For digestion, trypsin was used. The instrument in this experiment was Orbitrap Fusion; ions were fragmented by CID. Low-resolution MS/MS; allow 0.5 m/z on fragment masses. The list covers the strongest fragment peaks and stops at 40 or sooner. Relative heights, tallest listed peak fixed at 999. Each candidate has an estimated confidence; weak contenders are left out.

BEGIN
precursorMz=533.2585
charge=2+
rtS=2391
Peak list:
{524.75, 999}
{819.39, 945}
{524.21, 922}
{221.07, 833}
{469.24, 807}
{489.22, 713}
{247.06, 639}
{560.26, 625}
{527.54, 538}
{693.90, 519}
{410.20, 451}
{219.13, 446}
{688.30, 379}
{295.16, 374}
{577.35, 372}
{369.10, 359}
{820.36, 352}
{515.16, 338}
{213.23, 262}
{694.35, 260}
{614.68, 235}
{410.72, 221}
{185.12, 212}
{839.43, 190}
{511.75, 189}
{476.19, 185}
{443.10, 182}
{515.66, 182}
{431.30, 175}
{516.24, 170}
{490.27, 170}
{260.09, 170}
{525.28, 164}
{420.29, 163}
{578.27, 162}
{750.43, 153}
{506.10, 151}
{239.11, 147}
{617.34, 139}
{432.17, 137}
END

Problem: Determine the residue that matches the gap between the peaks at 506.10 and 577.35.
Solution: Gap of 71.25 observed, consistent with residue mass 71.04 for alanine (A).

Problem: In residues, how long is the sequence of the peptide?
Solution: It has 10 residues.

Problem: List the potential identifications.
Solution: FVMQAGGAER
Match probability: 0.99

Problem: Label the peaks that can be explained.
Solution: 219.13 [a2], 247.06 [b2], 410.20 [y8²⁺], 432.17 [y4], 489.22 [y5], 490.27 [y5+i], 506.10 [b4], 524.21 [precursor-H2O²⁺], 560.26 [y6], 577.35 [b5], 578.27 [b5+i], 617.34 [b6-NH3], 688.30 [y7], 819.39 [y8], 820.36 [y8+i]

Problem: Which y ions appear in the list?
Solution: y4, y5, y6, y7 and y8.

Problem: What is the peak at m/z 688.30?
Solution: The peak at m/z 688.30 is the ion y7, which here means the last 7 residues (QAGGAER), charge 1+.

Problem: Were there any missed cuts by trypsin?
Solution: Zero.